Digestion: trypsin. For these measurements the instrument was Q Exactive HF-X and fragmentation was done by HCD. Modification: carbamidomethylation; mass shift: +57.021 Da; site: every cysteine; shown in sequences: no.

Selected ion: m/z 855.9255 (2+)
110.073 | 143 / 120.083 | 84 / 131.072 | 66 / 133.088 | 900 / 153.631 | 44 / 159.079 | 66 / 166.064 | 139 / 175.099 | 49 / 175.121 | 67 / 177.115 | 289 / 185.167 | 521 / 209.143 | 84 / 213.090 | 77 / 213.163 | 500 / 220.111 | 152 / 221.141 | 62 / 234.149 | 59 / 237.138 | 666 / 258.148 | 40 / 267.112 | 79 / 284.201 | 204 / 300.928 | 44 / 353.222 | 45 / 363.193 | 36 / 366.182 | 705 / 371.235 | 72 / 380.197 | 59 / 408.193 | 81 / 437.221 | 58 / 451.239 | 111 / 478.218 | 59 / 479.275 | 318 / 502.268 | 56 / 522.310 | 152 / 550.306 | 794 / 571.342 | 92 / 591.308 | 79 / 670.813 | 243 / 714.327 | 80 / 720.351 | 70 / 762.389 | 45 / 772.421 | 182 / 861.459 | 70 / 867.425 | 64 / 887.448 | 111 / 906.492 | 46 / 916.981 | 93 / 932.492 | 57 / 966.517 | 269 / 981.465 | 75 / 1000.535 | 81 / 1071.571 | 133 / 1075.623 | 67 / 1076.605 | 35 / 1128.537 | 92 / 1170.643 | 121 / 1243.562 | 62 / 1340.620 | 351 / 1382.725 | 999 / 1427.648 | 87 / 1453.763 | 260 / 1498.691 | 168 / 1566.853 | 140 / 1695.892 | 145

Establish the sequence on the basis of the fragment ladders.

The 2+ precursor ion, m/z 855.9255, has neutral mass 1709.836 Da.

From a start of water plus a proton (19.018), the y ions read from the C-terminal end:
y2 234.149: +215.131 = maybe K + S; order not shown
y3 363.193: +129.044 = E
y4 478.218: +115.025 = D
y5 591.308: +113.090 = L/I
y6 720.351: +129.043 = E
y7 867.425: +147.074 = F
y8 981.465: +114.040 = N
y9 1128.537: +147.072 = F
y10 1243.562: +115.025 = D
y11 1340.620: +97.058 = P
y12 1427.648: +87.028 = S
y13 1498.691: +71.043 = A
Delta (MH+ - last y): 212.15 = maybe L/I + V; order not shown

The b series goes from the N-terminus, and its starting value is a proton (1.007):
b2 213.163: +212.156 = maybe L/I + V; order not shown
b3 284.201: +71.038 = A
b4 371.235: +87.034 = S

What the steps support is <gap 212.156>ASPDFNFELDE<gap 215.131>; they leave the rest open. L is written for L/I.

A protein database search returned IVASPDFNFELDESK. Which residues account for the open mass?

212.156: IV, 212.152 by calculation
215.131: SK, 215.127 by calculation
Whole peptide: calculated 1709.815 Da, measured 1709.836.

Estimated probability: 0.99
Annotation: y2 = 234.149; y3 = 363.193; y4 = 478.218; y5 = 591.308; y6 = 720.351; y7 = 867.425; y8 = 981.465; y9 = 1128.537; y10 = 1243.562; y11 = 1340.620; y11++ = 670.813; y12 = 1427.648; y12++ = 714.327; y13 = 1498.691; b2 = 213.163; b3 = 284.201; b4 = 371.235; b4-H2O = 353.222; a2 = 185.167; int. VAS = 258.148; imm(F) = 120.083